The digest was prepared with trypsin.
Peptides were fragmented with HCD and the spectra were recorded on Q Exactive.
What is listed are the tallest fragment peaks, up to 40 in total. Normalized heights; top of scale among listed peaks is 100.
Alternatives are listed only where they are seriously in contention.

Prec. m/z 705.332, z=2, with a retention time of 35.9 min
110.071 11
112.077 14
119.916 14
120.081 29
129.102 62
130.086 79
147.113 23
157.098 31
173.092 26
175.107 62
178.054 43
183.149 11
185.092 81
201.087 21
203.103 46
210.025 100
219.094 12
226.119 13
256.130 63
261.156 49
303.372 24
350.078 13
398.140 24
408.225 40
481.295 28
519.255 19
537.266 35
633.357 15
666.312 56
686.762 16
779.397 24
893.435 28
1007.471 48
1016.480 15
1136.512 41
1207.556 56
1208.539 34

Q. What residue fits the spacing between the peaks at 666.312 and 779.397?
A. Spacing 113.085 -> leucine or isoleucine (L/I), residue mass 113.084.

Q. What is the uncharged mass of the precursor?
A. The expression (m/z − 1.00728) × 2 evaluates to 1408.649 Da.

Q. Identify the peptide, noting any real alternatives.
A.
  TTAENNIEEFNK | 99%

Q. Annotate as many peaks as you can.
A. 120.081 [imm. F] | 129.102 [y1-H2O+] | 130.086 [y1-NH3+] | 147.113 [y1+] | 173.092 [int. TA] | 175.107 [a2+] | 185.092 [b2-H2O+] | 201.087 [int. AE] | 203.103 [b2+] | 256.130 [b3-H2O+] | 261.156 [y2+] | 408.225 [y3+] | 519.255 [y4-H2O+] | 537.266 [y4+] | 666.312 [y5+] | 779.397 [y6+] | 893.435 [y7+] | 1007.471 [y8+] | 1136.512 [y9+] | 1207.556 [y10+]

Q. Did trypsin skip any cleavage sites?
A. Zero.

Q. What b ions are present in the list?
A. b2.